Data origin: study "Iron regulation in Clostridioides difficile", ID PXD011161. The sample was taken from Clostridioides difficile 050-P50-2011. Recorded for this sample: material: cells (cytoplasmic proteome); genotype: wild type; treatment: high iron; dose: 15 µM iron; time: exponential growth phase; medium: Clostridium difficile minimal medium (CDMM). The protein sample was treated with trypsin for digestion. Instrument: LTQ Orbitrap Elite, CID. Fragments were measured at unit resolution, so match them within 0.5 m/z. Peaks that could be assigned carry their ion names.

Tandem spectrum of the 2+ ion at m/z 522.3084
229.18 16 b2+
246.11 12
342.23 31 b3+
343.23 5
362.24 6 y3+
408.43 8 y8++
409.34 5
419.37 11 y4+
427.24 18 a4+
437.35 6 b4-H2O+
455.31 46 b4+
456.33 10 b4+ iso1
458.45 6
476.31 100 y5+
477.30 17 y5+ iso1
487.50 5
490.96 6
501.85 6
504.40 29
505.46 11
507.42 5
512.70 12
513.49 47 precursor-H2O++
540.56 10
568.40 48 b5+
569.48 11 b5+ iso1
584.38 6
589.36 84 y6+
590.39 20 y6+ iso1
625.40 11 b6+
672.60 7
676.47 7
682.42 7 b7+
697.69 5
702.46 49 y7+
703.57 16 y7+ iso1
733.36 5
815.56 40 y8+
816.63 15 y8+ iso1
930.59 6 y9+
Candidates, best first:
#1 IDIILGGSQK	very high
Calculated monoisotopic mass: 1042.6023 Da
Mass error: -0.0 ppm
Explained intensity: 81%
Cleavages seen: 7 of 9
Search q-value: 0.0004
Measured neutral mass: 1042.602 Da
Order taken from the database: S8-K10